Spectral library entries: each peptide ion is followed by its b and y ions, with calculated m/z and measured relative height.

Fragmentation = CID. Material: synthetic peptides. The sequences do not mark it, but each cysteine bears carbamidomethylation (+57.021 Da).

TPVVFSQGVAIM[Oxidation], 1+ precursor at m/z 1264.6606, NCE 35
397.245	2	b4
544.313	3	b5
631.345	1	b6
634.323	4	y6
721.355	9	y7
759.404	10	b7
816.425	7	b8
868.423	7	y8
915.493	44	b9
967.492	4	y9
986.531	48	b10
1099.615	100	b11

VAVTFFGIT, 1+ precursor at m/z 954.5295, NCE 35
437.239	3	y4
518.297	7	b5
584.308	3	y5
665.366	10	b6
685.356	6	y6
722.387	15	b7
784.424	3	y7
835.471	100	b8

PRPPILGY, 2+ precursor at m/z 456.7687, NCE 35
182.081	71	y1
239.103	59	y2
254.161	77	b2
337.721	15	b6++
352.187	39	y3
366.232	42	b7++
448.267	11	b4
561.351	57	b5
562.324	16	y5
659.376	92	y6
674.435	100	b6
731.456	54	b7
815.477	1	y7

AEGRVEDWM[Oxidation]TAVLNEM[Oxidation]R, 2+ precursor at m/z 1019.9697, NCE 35
642.321	12	b6
757.348	100	b7
919.930	50	y15++
1282.592	38	y10

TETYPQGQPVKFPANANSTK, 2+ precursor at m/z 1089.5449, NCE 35
335.193	3	y3
449.235	7	y4
495.209	2	b4
520.273	6	y5
539.288	1	y10++
592.261	1	b5
634.315	7	y6
688.846	1	b12++
705.353	2	y7
720.320	2	b6
729.889	3	y14++
777.341	2	b7
802.405	74	y8
829.912	1	b15++
842.444	100	y16++
865.431	4	b16++
905.400	16	b8
922.452	3	b17++
923.976	24	y17++
949.474	44	y9
965.968	7	b18++
974.500	39	y18++
1002.453	1	b9
1016.492	4	b19++
1077.569	20	y10
1101.521	4	b10
1176.637	4	y11
1229.616	6	b11
1273.690	98	y12
1376.684	26	b12
1401.749	2	y13
1458.770	19	y14
1544.774	6	b14
1586.828	2	y15
1658.817	5	b15
1683.881	23	y16
1729.854	5	b16
1843.897	4	b17

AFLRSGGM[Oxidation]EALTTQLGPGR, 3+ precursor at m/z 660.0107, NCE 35
329.193	25	y3
386.215	52	y4
415.230	2	y8++
418.708	1	b8++
483.229	2	b9++
499.299	24	y5
518.748	9	b10++
575.330	19	b5
625.814	14	b12++
627.357	13	y6
632.352	7	b6
645.330	6	y12++
676.337	3	b13++
702.351	2	y14++
728.405	8	y7
740.367	38	b14++
745.867	2	y15++
796.909	100	b15++
823.918	2	y16++
825.419	68	b16++
829.453	12	y8
836.408	1	b8
873.946	2	b17++
880.460	2	y17++
902.457	6	b18++
942.537	4	y9
1036.488	2	b10
1149.572	2	b11

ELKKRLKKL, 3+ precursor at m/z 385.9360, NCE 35
512.853	100	b8++
513.879	57	y8++

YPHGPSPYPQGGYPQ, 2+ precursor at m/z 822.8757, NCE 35
244.129	23	y2
398.182	5	b3
407.193	5	y3
521.235	3	y5
619.783	1	b12++
639.289	14	b6
649.294	2	y6
692.818	6	y13++
701.315	22	b13++
736.341	11	b7
741.344	4	y14++
746.347	35	y7
749.841	22	b14++
899.405	36	b8
909.410	2	y8
996.457	2	b9
1006.463	8	y9
1124.516	15	b10
1181.537	4	b11
1238.559	9	b12
1247.569	2	y12
1384.628	2	y13
1401.622	100	b13

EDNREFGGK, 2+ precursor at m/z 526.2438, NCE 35
204.134	3	y2
261.156	4	y3
396.170	4	b6++
404.209	100	y7++
408.224	14	y4
453.191	2	b8++
461.723	8	y8++
515.221	5	b4
537.267	3	y5
644.263	11	b5
791.332	5	b6
848.353	4	b7
905.375	8	b8

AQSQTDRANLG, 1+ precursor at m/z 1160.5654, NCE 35
530.305	100	y5
645.331	7	y6
746.379	6	y7
787.369	30	b7
858.406	6	b8
874.438	7	y8
961.470	18	y9
972.449	19	b9
1085.533	32	b10
1089.528	2	y10

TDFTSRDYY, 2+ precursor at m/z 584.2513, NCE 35
182.081	31	y1
217.082	28	b2
345.145	17	y2
352.156	1	y5++
354.669	1	b6++
364.150	18	b3
412.183	4	b7++
460.171	4	y3
465.198	16	b4
476.214	40	y7++
493.714	66	b8++
533.727	4	y8++
552.230	15	b5
616.273	11	y4
703.305	46	y5
708.331	16	b6
804.352	56	y6
823.358	23	b7
951.421	70	y7
986.421	100	b8
1066.448	2	y8

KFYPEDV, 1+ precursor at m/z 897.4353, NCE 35
362.156	2	y3
439.234	37	b3
459.209	100	y4
536.287	2	b4
622.272	75	y5
665.329	28	b5
769.340	18	y6
780.356	97	b6

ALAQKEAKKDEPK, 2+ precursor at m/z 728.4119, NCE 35
244.166	30	y2
373.208	15	y3
384.224	5	b4
488.235	20	y4
512.319	6	b5
606.833	50	b11++
616.330	26	y5
636.351	27	y11++
641.362	24	b6
655.359	26	b12++
692.893	15	y12++
712.399	24	b7
744.425	9	y6
815.462	52	y7
840.494	17	b8
944.505	35	y8
968.589	20	b9
1072.600	30	y9
1083.616	64	b10
1212.658	100	b11
1271.695	5	y11